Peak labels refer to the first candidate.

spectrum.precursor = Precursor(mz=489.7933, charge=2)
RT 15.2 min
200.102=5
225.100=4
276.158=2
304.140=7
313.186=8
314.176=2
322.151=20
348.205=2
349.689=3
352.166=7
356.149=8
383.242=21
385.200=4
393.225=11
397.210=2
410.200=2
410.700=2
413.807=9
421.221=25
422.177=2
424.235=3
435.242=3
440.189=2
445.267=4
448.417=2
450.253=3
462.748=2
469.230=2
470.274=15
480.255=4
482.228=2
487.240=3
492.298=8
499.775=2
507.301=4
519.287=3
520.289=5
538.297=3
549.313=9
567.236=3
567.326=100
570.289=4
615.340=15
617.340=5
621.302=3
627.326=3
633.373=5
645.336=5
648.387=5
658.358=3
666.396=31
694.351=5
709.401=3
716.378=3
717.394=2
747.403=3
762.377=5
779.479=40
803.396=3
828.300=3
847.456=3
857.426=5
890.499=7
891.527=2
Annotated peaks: 383.24 is y3 +HVK; 470.27 is y4 +S; 567.33 is y5 +P; 666.40 is y6 +V; 779.48 is y7 +L; 200.10 is b2 +AQ; 313.19 is b3 +L; 549.31 is y5-H2O; 648.39 is y6-H2O; 890.50 is y8-NH3; 445.27 is y8-H2O^2; 716.38 is b7-NH3; 225.10 is int. SH; 304.14 is int. PSH-H2O; 322.15 is int. PSH; 421.22 is int. VPSH
Ranking:
1) AQLVPSHVK (prob. 99%)
Modifications: none; Theoretical neutral mass: 977.5658 Da; Intensity explained: 62%; Cleavages seen: 5 of 8; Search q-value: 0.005; Protein: Epoxide hydrolase 1 (EPHX1, P07099); Residues: 236-244; Cleavage: one end was not made by the enzyme; Order not shown by the fragments: A1-Q2, H7-K9

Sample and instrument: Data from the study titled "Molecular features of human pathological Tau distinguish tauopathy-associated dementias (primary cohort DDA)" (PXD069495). The sample was prepared from Homo sapiens. Experimental condition: material: cerebral cortex; clinical group: chronic traumatic encephalopathy; extract: sarkosyl-insoluble fraction. Proteins were proteolysed with trypsin. The experiment used timsTOF Pro as its mass spectrometer.